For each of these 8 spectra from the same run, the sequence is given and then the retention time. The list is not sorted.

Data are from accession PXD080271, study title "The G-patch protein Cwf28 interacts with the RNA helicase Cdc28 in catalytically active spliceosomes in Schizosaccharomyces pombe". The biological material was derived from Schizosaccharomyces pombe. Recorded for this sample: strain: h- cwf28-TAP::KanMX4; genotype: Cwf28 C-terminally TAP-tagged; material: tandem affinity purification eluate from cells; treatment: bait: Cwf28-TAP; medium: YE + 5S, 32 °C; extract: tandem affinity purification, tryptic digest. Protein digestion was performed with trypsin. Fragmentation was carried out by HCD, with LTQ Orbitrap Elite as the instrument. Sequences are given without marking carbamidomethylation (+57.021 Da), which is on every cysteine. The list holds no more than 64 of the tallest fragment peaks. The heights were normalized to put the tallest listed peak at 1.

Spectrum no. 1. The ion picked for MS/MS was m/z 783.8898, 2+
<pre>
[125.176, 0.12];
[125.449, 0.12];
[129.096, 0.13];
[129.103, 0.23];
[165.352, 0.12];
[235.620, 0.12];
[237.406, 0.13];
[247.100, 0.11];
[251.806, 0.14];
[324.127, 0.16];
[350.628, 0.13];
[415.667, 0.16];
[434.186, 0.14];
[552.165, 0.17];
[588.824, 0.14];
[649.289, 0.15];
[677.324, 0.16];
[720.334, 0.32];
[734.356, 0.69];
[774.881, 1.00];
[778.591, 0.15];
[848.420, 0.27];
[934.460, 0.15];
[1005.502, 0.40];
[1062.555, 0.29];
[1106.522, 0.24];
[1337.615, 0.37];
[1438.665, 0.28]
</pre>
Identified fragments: 649.289 (y6) | 720.334 (y7) | 934.460 (y9) | 1106.522 (y11) | 1337.615 (y14) | 1438.665 (y15) | 734.356 (b8) | 1005.502 (b11) | 1062.555 (b12) | 774.881 (p-H2O²⁺)
Likeliest peptide: KTSGSTATLASGSQDR
Match confidence: firm
Alternatives: -
RT: 29.4 min

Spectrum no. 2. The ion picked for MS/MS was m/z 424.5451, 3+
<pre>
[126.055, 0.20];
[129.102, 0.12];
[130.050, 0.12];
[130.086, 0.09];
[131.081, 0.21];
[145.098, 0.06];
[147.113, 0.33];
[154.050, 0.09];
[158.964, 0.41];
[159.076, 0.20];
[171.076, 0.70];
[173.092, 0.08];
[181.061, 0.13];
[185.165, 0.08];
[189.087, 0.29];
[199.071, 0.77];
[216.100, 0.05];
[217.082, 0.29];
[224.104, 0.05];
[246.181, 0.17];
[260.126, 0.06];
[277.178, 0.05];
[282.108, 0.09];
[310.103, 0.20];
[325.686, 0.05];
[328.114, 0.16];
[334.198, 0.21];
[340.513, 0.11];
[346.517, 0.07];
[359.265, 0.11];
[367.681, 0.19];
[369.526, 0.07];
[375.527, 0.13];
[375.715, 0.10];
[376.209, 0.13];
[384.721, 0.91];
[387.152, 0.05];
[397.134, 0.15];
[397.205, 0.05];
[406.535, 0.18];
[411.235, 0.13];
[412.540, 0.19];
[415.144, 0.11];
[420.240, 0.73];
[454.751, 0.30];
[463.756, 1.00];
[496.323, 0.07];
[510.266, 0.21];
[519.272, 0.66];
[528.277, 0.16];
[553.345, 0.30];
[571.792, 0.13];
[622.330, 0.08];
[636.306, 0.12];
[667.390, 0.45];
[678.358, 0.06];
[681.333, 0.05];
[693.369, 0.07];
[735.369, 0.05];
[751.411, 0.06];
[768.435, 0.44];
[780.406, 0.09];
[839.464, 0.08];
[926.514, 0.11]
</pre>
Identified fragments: 147.113 (y1) | 246.181 (y2) | 359.265 (y3) | 496.323 (y4) | 553.345 (y5) | 277.178 (y5²⁺) | 667.390 (y6) | 334.198 (y6²⁺) | 768.435 (y7) | 384.721 (y7²⁺) | 420.240 (y8²⁺) | 463.756 (y9²⁺) | 528.277 (y10²⁺) | 571.792 (y11²⁺) | 217.082 (b2) | 129.102 (y1-H2O) | 130.086 (y1-NH3) | 325.686 (y6-NH3²⁺) | 751.411 (y7-NH3) | 375.715 (y7-H2O²⁺) | 376.209 (y7-NH3²⁺) | 411.235 (y8-H2O²⁺) | 454.751 (y9-H2O²⁺) | 519.272 (y10-H2O²⁺) | 199.071 (b2-H2O) | 328.114 (b3-H2O) | 415.144 (b4-H2O) | 189.087 (a2) | 131.081 (internal SA-CO) | 145.098 (internal AT-CO) | 159.076 (internal SA) | 173.092 (internal AT) | 216.100 (internal TN) | 260.126 (internal SAT)
Likeliest peptide: ESESATNGHLVK
Match confidence: firm
Alternatives: -
RT: 29.9 min

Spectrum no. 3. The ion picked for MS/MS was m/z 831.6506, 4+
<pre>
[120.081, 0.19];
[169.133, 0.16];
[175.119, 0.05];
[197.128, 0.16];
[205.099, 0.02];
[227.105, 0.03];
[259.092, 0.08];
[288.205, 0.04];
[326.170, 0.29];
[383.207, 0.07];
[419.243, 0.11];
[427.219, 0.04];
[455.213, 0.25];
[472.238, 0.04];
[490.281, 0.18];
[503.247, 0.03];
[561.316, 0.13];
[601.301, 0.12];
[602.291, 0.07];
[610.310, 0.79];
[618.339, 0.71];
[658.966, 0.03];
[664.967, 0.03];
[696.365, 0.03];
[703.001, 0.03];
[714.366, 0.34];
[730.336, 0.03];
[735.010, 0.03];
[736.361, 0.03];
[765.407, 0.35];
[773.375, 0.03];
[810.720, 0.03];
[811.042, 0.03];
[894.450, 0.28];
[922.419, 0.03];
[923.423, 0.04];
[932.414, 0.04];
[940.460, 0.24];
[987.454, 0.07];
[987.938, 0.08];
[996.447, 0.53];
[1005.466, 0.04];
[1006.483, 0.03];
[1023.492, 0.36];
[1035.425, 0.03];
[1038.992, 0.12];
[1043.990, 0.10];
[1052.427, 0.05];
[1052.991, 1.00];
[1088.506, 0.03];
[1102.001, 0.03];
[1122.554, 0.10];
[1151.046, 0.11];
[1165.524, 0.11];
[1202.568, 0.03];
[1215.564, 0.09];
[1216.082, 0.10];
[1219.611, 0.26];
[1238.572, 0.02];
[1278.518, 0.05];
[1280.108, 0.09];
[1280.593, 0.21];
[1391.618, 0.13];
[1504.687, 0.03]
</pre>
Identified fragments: 175.119 (y1) | 288.205 (y2) | 419.243 (y3) | 490.281 (y4) | 561.316 (y5) | 618.339 (y6) | 765.407 (y7) | 383.207 (y7²⁺) | 894.450 (y8) | 1023.492 (y9) | 1122.554 (y10) | 1219.611 (y11) | 610.310 (y11²⁺) | 472.238 (b4) | 714.366 (b6) | 940.460 (b8) | 996.447 (b17²⁺) | 1052.991 (b18²⁺) | 1151.046 (b20²⁺) | 1215.564 (b21²⁺) | 810.720 (b21³⁺) | 503.247 (y9-H2O²⁺) | 227.105 (b2-NH3) | 455.213 (b4-NH3) | 987.938 (b17-NH3²⁺) | 1043.990 (b18-H2O²⁺) | 169.133 (internal PV-CO) | 197.128 (internal PV) | 205.099 (internal FG) | 259.092 (internal EE) | 326.170 (internal PVE) | 427.219 (internal SEIP) | 120.081 (immonium F)
Likeliest peptide: KDIDELPEPSNMKDYSEIPVEEFGAAMLR
Match confidence: firm
Alternatives: -
RT: 66.1 min

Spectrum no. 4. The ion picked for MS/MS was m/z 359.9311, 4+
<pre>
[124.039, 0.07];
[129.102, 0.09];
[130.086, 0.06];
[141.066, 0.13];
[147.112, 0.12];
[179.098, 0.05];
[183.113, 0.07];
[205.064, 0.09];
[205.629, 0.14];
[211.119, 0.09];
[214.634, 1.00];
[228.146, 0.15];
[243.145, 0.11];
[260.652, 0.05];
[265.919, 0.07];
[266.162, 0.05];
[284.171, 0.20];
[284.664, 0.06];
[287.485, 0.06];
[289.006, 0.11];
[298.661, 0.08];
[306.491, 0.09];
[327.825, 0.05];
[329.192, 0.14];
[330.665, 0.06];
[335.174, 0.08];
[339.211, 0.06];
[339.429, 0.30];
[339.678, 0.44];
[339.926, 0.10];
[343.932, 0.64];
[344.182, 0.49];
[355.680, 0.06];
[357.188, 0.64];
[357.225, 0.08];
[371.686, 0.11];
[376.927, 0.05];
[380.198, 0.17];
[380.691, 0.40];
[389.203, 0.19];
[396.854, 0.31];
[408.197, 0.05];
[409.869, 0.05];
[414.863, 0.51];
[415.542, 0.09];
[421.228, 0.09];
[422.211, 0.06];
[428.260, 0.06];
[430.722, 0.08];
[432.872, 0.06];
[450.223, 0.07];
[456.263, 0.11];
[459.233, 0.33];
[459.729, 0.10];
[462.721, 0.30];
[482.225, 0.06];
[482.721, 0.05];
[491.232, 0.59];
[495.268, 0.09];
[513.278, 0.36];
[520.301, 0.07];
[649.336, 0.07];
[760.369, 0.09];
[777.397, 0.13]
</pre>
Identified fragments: 147.112 (y1) | 284.171 (y2) | 421.228 (y3) | 211.119 (y3²⁺) | 520.301 (y4) | 260.652 (y4²⁺) | 649.336 (y5) | 777.397 (y6) | 389.203 (y6²⁺) | 462.721 (y7²⁺) | 491.232 (y8²⁺) | 327.825 (y8³⁺) | 228.146 (b2) | 357.188 (b3) | 179.098 (b3²⁺) | 456.263 (b4) | 513.278 (b5) | 330.665 (b6²⁺) | 129.102 (y1-H2O) | 130.086 (y1-NH3) | 266.162 (y2-H2O) | 760.369 (y6-NH3) | 380.198 (y6-H2O²⁺) | 380.691 (y6-NH3²⁺) | 430.722 (y7-CH4SO²⁺) | 459.233 (y8-CH4SO²⁺) | 482.225 (y8-H2O²⁺) | 482.721 (y8-NH3²⁺) | 495.268 (b5-H2O) | 329.192 (a3) | 428.260 (a4) | 343.932 (p-CH4SO⁴⁺) | 355.680 (p-NH3⁴⁺) | 205.064 (internal GM[Oxidation]) | 344.182 (p-CH4SO⁴⁺ 13C)
Likeliest peptide: AREVGM[Oxidation]QEVHHK
Match confidence: firm
Alternatives: -
RT: 27.6 min

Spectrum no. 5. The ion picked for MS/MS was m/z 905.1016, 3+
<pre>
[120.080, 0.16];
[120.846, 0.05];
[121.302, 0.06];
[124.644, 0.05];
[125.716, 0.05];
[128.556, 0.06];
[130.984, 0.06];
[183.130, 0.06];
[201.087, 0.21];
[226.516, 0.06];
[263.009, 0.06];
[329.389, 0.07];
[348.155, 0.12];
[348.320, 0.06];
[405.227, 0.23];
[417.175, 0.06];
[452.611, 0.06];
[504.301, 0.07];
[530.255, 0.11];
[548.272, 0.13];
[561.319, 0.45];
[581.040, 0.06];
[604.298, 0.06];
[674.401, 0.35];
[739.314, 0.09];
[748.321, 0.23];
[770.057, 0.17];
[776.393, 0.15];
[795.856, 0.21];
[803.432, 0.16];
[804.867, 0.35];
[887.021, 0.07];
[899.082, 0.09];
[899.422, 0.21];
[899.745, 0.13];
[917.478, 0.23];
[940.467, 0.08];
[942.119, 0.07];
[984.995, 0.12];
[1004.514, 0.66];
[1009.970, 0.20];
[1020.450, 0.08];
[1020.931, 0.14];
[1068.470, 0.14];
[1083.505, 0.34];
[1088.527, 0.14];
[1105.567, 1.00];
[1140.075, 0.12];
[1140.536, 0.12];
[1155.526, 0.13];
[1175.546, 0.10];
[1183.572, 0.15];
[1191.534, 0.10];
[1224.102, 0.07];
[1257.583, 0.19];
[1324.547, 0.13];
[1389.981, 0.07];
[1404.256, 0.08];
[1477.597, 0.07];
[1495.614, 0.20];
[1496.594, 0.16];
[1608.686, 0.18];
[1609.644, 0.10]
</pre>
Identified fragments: 405.227 (y3) | 504.301 (y4) | 561.319 (y5) | 674.401 (y6) | 803.432 (y7) | 917.478 (y8) | 1004.514 (y9) | 1105.567 (y10) | 1009.970 (y18²⁺) | 1083.505 (y19²⁺) | 1140.075 (y20²⁺) | 1183.572 (y21²⁺) | 201.087 (b2) | 348.155 (b3) | 548.272 (b5) | 748.321 (b13²⁺) | 804.867 (b14²⁺) | 1020.450 (b18²⁺) | 1088.527 (y10-NH3) | 417.175 (b4-H2O) | 530.255 (b5-H2O) | 1191.534 (b10-H2O) | 739.314 (b13-H2O²⁺) | 795.856 (b14-H2O²⁺) | 1068.470 (b19-NH3²⁺) | 899.082 (p-H2O³⁺) | 899.422 (p-NH3³⁺) | 120.080 (immonium F)
Likeliest peptide: EAFSLFDRDQDGNITSNELGVVMR
Match confidence: firm
Alternatives: -
RT: 64.8 min

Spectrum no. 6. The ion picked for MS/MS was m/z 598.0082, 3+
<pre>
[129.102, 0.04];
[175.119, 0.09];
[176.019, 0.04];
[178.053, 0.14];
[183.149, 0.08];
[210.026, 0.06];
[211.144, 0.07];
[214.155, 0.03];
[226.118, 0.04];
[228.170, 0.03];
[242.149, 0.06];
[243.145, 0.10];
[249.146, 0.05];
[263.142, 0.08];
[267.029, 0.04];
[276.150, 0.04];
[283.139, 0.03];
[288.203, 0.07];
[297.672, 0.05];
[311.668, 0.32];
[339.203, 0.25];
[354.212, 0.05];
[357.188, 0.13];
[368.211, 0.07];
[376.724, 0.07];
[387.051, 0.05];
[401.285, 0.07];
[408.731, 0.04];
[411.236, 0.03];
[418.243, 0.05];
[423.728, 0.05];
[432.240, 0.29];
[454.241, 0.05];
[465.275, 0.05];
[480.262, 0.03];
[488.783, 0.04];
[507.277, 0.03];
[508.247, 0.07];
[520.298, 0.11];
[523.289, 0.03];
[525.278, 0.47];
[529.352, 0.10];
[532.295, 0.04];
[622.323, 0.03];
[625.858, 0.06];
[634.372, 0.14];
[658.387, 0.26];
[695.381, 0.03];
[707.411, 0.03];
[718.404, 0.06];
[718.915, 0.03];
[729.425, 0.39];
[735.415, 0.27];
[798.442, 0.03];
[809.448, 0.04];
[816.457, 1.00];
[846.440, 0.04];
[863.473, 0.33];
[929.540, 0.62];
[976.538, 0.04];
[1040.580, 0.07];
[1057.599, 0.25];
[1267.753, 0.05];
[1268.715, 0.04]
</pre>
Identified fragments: 175.119 (y1) | 288.203 (y2) | 401.285 (y3) | 658.387 (y5) | 729.425 (y6) | 816.457 (y7) | 408.731 (y7²⁺) | 929.540 (y8) | 465.275 (y8²⁺) | 1057.599 (y9) | 634.372 (y11²⁺) | 243.145 (b2) | 357.188 (b3) | 454.241 (b4) | 525.278 (b5) | 263.142 (b5²⁺) | 311.668 (b6²⁺) | 735.415 (b7) | 368.211 (b7²⁺) | 863.473 (b8) | 432.240 (b8²⁺) | 488.783 (b9²⁺) | 532.295 (b10²⁺) | 809.448 (b15²⁺) | 798.442 (y7-H2O) | 1040.580 (y9-NH3) | 520.298 (y9-H2O²⁺) | 625.858 (y11-NH3²⁺) | 226.118 (b2-NH3) | 508.247 (b5-NH3) | 846.440 (b8-NH3) | 423.728 (b8-NH3²⁺) | 523.289 (b10-H2O²⁺) | 183.149 (internal PI-CO) | 211.144 (internal PI) | 214.155 (internal IQ-CO) | 242.149 (internal IQ) | 283.139 (internal NPA) | 339.203 (internal PIQ) | 411.236 (internal KNPA)
Likeliest peptide: NKNPAPIQISAEQLLR
Match confidence: firm
Alternatives: -
RT: 53.1 min

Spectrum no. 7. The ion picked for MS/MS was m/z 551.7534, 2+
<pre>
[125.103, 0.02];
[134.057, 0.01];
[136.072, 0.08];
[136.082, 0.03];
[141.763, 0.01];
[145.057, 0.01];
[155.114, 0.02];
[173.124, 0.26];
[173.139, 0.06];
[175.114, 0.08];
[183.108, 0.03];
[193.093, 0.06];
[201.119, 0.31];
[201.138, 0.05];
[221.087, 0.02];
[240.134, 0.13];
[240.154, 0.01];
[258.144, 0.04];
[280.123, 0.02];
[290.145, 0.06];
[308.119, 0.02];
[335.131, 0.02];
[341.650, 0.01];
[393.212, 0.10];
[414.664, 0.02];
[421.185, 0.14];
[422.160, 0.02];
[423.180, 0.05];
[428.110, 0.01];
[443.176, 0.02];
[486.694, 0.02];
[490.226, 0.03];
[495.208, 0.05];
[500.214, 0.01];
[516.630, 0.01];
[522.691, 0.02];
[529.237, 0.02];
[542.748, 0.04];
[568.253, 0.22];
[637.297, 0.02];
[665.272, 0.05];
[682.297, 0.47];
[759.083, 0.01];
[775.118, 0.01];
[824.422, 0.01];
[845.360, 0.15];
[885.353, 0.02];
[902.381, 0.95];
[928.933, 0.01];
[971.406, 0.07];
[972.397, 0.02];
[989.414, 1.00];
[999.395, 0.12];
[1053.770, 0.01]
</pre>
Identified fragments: 290.145 (y2) | 421.185 (y3) | 568.253 (y4) | 682.297 (y5) | 341.650 (y5²⁺) | 845.360 (y6) | 423.180 (y6²⁺) | 902.381 (y7) | 989.414 (y8) | 495.208 (y8²⁺) | 258.144 (b3) | 665.272 (y5-NH3) | 885.353 (y7-NH3) | 443.176 (y7-NH3²⁺) | 971.406 (y8-H2O) | 486.694 (y8-NH3²⁺) | 240.134 (b3-H2O) | 542.748 (p-H2O²⁺)
Likeliest peptide: LSGYNFMDR
Match confidence: firm
Alternatives: -
RT: 51.1 min

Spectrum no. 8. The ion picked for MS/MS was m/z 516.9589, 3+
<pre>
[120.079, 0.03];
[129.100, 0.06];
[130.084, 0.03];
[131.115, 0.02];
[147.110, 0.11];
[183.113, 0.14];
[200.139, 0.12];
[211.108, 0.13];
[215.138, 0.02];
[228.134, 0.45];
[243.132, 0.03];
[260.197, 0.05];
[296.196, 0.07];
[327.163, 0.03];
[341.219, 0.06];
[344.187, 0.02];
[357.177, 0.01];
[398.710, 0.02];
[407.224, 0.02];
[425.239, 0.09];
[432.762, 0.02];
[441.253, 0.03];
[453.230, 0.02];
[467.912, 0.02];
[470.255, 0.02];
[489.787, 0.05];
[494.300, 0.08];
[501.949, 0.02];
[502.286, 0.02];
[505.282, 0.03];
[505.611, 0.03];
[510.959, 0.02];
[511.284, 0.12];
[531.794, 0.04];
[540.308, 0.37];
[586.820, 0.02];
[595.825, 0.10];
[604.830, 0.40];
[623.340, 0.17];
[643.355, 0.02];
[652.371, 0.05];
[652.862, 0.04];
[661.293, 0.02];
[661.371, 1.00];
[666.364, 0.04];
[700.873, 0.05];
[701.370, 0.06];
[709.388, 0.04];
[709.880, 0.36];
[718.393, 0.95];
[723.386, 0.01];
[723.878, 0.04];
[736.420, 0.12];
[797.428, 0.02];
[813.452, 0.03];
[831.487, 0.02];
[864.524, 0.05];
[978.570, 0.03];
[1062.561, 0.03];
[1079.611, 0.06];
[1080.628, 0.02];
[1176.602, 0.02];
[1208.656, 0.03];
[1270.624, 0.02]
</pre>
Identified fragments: 147.110 (y1) | 260.197 (y2) | 494.300 (y4) | 623.340 (y5) | 736.420 (y6) | 864.524 (y7) | 432.762 (y7²⁺) | 978.570 (y8) | 489.787 (y8²⁺) | 1079.611 (y9) | 540.308 (y9²⁺) | 1208.656 (y10) | 604.830 (y10²⁺) | 661.371 (y11²⁺) | 441.253 (y11³⁺) | 718.393 (y12²⁺) | 228.134 (b2) | 341.219 (b3) | 470.255 (b4) | 813.452 (b7) | 407.224 (b7²⁺) | 130.084 (y1-NH3) | 531.794 (y9-NH3²⁺) | 595.825 (y10-H2O²⁺) | 652.371 (y11-H2O²⁺) | 652.862 (y11-NH3²⁺) | 709.388 (y12-H2O²⁺) | 709.880 (y12-NH3²⁺) | 211.108 (b2-NH3) | 453.230 (b4-NH3) | 398.710 (b7-NH3²⁺) | 200.139 (a2) | 510.959 (p-H2O³⁺) | 511.284 (p-NH3³⁺) | 215.138 (internal LE-CO) | 243.132 (internal LE) | 357.177 (internal NLE) | 120.079 (immonium F)
Likeliest peptide: LNLETNKIESFIK
Match confidence: firm
Alternatives: -
RT: 54.2 min